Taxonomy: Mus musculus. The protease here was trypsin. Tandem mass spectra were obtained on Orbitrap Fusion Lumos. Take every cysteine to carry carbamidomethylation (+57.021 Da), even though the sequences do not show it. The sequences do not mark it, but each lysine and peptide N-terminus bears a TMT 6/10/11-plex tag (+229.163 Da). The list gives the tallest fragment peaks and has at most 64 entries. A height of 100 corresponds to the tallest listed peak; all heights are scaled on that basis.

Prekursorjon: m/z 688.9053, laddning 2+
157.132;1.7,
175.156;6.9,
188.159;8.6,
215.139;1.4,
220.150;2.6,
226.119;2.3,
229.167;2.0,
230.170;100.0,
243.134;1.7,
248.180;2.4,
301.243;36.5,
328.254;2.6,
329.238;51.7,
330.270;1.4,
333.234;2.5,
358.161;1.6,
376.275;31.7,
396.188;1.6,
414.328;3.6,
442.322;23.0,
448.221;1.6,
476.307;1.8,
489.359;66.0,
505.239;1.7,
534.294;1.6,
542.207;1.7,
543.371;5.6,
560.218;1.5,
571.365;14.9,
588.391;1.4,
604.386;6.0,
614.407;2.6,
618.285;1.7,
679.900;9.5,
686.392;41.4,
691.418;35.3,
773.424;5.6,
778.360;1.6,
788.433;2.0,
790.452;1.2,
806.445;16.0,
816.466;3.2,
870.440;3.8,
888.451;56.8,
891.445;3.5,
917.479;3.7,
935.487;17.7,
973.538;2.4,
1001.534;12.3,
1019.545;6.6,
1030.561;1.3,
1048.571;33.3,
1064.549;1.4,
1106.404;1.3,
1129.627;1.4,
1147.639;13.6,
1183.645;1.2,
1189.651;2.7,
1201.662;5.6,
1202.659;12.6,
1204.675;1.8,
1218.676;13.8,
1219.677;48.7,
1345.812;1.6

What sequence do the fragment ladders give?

The neutral mass is 1375.796 Da for the 2+ precursor at m/z 688.9053.

Reading the y ions from the C-terminus, with water plus a proton (19.018) as the start:
y1 376.275: +357.257 = K(+229.16)
y2 489.359: +113.084 = L/I
y3 604.386: +115.027 = D
y4 691.418: +87.032 = S
y5 806.445: +115.027 = D
y6 935.487: +129.042 = E
y7 1048.571: +113.084 = L/I
Intact peptide (MH+) less the final y ion: 328.23 = V with the terminal +229.16

Start at 1.007 (a proton) and follow the b series from the N-terminus:
b1 329.238: +328.231 = V with the terminal +229.16
b2 442.322: +113.084 = L/I
b3 571.365: +129.043 = E
b4 686.392: +115.027 = D
b5 773.424: +87.032 = S
b6 888.451: +115.027 = D
b7 1001.534: +113.083 = L/I
Spacing between the final b ion and MH+ minus water: 357.26 = K(+229.16)

The spectrum is assigned to VLEDSDLK, calculated mass 1375.796 Da. The ladders do not distinguish L from I.

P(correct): 0.99
Assignments: whole tag 230.17; y2+ 489.36; b6+ 888.45; b1+ 329.24; b4+ 686.39; a1+ 301.24; y4+ 691.42; y7+ 1048.57; y1+ 376.28; b2+ 442.32; y6+ 935.49; y5+ 806.45; b3+ 571.37; b7+ 1001.53; parent-H2O++ 679.90; y3+ 604.39; a3+ 543.37; b5+ 773.42; b6-H2O+ 870.44; y6-H2O+ 917.48; a2+ 414.33; a7+ 973.54; y5-H2O+ 788.43; internal-LE 243.13; internal-LED 358.16; internal-LE-CO 215.14; y7-H2O+ 1030.56